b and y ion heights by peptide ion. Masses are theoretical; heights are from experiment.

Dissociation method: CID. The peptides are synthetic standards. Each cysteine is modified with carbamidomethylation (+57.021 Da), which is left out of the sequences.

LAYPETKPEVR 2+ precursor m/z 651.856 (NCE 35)
<pre>
1) 478.2640 / 100 y(8)^2
2) 559.7957 / 66 y(9)^2
3) 955.5208 / 47 y(8)
4) 274.1874 / 21 y(2)
5) 500.2827 / 19 y(4)
6) 729.4254 / 17 y(6)
7) 1029.5251 / 15 b(9)
8) 595.3142 / 8 y(10)^2
9) 628.3777 / 6 y(5)
10) 858.4680 / 6 y(7)
11) 348.1918 / 3 b(3)
12) 1118.5841 / 3 y(9)
13) 803.4298 / 2 b(7)
14) 365.2163 / 2 y(6)^2
15) 1128.5935 / 2 b(10)
16) 675.3348 / 2 b(6)
17) 574.2871 / 2 b(5)
18) 429.7376 / 2 y(7)^2
19) 445.2445 / 1 b(4)
20) 403.2299 / 1 y(3)
21) 900.4825 / 1 b(8)
22) 185.1284 / 1 b(2)
23) 1189.6212 / 1 y(10)
24) 450.7449 / 1 b(8)^2
25) 564.8004 / 1 b(10)^2
26) 402.2185 / 1 b(7)^2
27) 515.2662 / 1 b(9)^2
</pre>

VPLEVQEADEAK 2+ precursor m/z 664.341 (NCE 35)
<pre>
1) 614.8064 / 100 y(11)^2
2) 889.4261 / 27 y(8)
3) 1018.4688 / 23 y(9)
4) 1131.5529 / 20 y(10)
5) 790.3577 / 19 y(7)
6) 439.2551 / 16 b(4)
7) 533.2566 / 8 y(5)
8) 1110.5314 / 8 b(10)
9) 981.4888 / 8 b(9)
10) 538.3235 / 7 b(5)
11) 462.2195 / 5 y(4)
12) 218.1499 / 4 y(2)
13) 347.1925 / 4 y(3)
14) 795.4247 / 4 b(7)
15) 566.2800 / 3 y(10)^2
16) 1228.6056 / 3 y(11)
17) 1181.5685 / 3 b(11)
18) 866.4618 / 2 b(8)
19) 310.2125 / 2 b(3)
20) 197.1284 / 1 b(2)
21) 445.2167 / 1 y(8)^2
22) 666.3821 / 1 b(6)
23) 395.6825 / 1 y(7)^2
24) 662.2991 / 1 y(6)
</pre>

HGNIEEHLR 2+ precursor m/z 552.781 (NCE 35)
<pre>
1) 967.4955 / 100 y(8)
2) 910.4741 / 82 y(7)
3) 683.3471 / 81 y(5)
4) 425.2619 / 60 y(3)
5) 796.4312 / 57 y(6)
6) 930.4428 / 48 b(8)
7) 484.2514 / 46 y(8)^2
8) 680.2998 / 43 b(6)
9) 195.0876 / 43 b(2)
10) 422.2146 / 38 b(4)
11) 175.1190 / 38 y(1)
12) 465.7250 / 24 b(8)^2
13) 309.1306 / 20 b(3)
14) 288.2030 / 15 y(2)
15) 455.7407 / 14 y(7)^2
16) 817.3588 / 11 b(7)
17) 398.7192 / 10 y(6)^2
18) 409.1830 / 9 b(7)^2
19) 276.1323 / 7 b(5)^2
20) 211.6110 / 1 b(4)^2
</pre>

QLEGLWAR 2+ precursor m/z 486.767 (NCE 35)
<pre>
1) 432.2354 / 100 y(3)
2) 246.1561 / 30 y(2)
3) 602.3409 / 24 y(5)
4) 731.3835 / 22 y(6)
5) 242.1499 / 7 b(2)
6) 545.3195 / 6 y(4)
7) 175.1190 / 5 y(1)
8) 366.1954 / 5 y(6)^2
9) 371.1925 / 3 b(3)
10) 541.2980 / 2 b(5)
11) 422.7374 / 1 y(7)^2
12) 727.3774 / 1 b(6)
13) 798.4145 / 1 b(7)
14) 844.4676 / 1 y(7)
15) 428.2140 / 1 b(4)
16) 273.1634 / 1 y(4)^2
</pre>

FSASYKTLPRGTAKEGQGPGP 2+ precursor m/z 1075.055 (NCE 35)
<pre>
1) 1251.6440 / 100 y(13)
2) 1017.5238 / 88 b(20)^2
3) 940.4867 / 54 b(18)^2
4) 1465.7758 / 49 y(15)
5) 1637.8646 / 43 b(15)
6) 911.9760 / 38 b(17)^2
7) 898.4669 / 34 b(8)
8) 1364.7281 / 29 y(14)
9) 785.3828 / 25 b(7)
10) 1508.8220 / 19 b(14)
11) 958.0052 / 19 y(19)^2
12) 769.3839 / 18 y(8)
13) 797.4390 / 17 y(16)^2
14) 878.9706 / 15 y(17)^2
15) 1822.9446 / 13 b(17)
16) 989.0131 / 13 b(19)^2
17) 1380.7271 / 12 b(13)
18) 1151.6207 / 11 b(10)
19) 998.4902 / 11 y(11)
20) 1593.8707 / 11 y(16)
21) 1879.9661 / 11 b(18)
22) 922.4867 / 10 y(18)^2
23) 684.3351 / 10 b(6)
24) 1309.6899 / 9 b(12)
25) 1154.5913 / 9 y(12)
26) 1694.8860 / 8 b(16)
27) 840.4210 / 7 y(9)
28) 1001.5212 / 6 y(20)^2
29) 1208.6422 / 6 b(11)
30) 995.5197 / 6 b(9)
31) 641.2889 / 5 y(7)
32) 754.9146 / 4 b(14)^2
33) 556.2402 / 4 b(5)
34) 327.1663 / 3 y(4)
35) 941.4687 / 3 y(10)
36) 1756.9341 / 2 y(17)
37) 733.3915 / 1 y(15)^2
38) 512.2463 / 1 y(6)
39) 819.4359 / 1 b(15)^2
40) 1915.0032 / 1 y(19)
41) 576.3140 / 1 b(10)^2
42) 1843.9661 / 1 y(18)
43) 682.8677 / 1 y(14)^2
</pre>

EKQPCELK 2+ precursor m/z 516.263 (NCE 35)
<pre>
1) 646.3229 / 100 y(5)
2) 386.2034 / 35 b(3)
3) 386.6683 / 35 b(6)^2
4) 774.3815 / 33 y(6)
5) 260.1969 / 26 y(2)
6) 451.7419 / 21 y(7)^2
7) 443.2104 / 18 b(7)^2
8) 387.6944 / 18 y(6)^2
9) 772.3294 / 12 b(6)
10) 258.1448 / 10 b(2)
11) 643.2868 / 7 b(5)
12) 549.2701 / 7 y(4)
13) 885.4135 / 7 b(7)
14) 242.1317 / 4 b(4)^2
15) 275.1387 / 4 y(4)^2
16) 389.2395 / 4 y(3)
17) 147.1128 / 2 y(1)
18) 322.1471 / 2 b(5)^2
19) 902.4764 / 2 y(7)
</pre>